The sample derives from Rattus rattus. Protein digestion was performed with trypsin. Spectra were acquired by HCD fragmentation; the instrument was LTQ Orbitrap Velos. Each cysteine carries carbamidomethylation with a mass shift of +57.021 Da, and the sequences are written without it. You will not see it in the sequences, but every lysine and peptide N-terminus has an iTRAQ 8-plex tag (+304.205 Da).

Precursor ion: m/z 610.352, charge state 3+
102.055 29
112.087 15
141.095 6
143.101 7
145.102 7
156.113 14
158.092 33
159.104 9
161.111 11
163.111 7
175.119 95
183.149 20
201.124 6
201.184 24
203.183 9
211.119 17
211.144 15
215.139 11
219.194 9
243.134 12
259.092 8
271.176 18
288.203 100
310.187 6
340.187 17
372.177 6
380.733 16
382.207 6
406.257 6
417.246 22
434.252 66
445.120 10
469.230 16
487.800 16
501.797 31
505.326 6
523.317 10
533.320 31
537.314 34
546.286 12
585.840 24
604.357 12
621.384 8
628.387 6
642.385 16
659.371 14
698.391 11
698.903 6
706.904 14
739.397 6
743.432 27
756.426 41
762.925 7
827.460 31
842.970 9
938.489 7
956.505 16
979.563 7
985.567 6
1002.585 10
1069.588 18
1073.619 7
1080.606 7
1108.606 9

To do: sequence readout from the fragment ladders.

Charge 3+ and m/z 610.352 put the neutral mass of the precursor at 1828.034 Da.

y ions, from the C-terminus, starting at water plus a proton (19.018):
y1 175.119: +156.101 = R
y2 288.203: +113.084 = L/I
y3 417.246: +129.043 = E
y4 546.286: +129.040 = E
y5 659.371: +113.085 = L/I
y6 756.426: +97.055 = P
y7 827.460: +71.034 = A
y8 956.505: +129.045 = E
y9 1069.588: +113.083 = L/I
Remaining mass between the last y ion and MH+: 759.45 = an open gap

In the b series, reading runs from the N-terminus and begins at a proton (1.007):
b1 434.252: +433.245 = E with the terminal +304.21
b2 533.320: +99.068 = V
b3 604.357: +71.037 = A
b ion 1002.585: +398.228 = an open gap
b ion 1073.619: +71.034 = A

Across the two ladders, b 604.357 to the complement of y 1069.588: 156.10 = R

With a calculated mass of 1828.036 Da, EVARLEAPLEELR is the matched peptide. Telling L from I takes more than these masses.

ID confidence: 99%
Peak annotations: 102.055 imm. E | 112.087 imm. R-NH3 | 158.092 y1-NH3 | 175.119 y1 | 183.149 int. PL-CO | 211.144 int. PL | 215.139 int. LE-CO | 243.134 int. LE | 259.092 int. EE | 271.176 y2-NH3 | 288.203 y2 | 340.187 int. PLE | 372.177 int. LEE | 380.733 b4(2+) | 406.257 a1 | 417.246 y3 | 434.252 b1 | 469.230 int. PLEE | 501.797 b6(2+) | 505.326 a2 | 533.320 b2 | 537.314 b7(2+) | 546.286 y4 | 585.840 b8(2+) | 604.357 b3 | 642.385 b9(2+) | 659.371 y5 | 698.391 y12(2+) | 698.903 y12(2+)+i | 706.904 b10(2+) | 739.397 y6-NH3 | 743.432 b4-NH3 | 756.426 y6 | 762.925 b11-NH3(2+) | 827.460 y7 | 938.489 y8-H2O | 956.505 y8 | 985.567 b6-NH3 | 1002.585 b6 | 1069.588 y9 | 1073.619 b7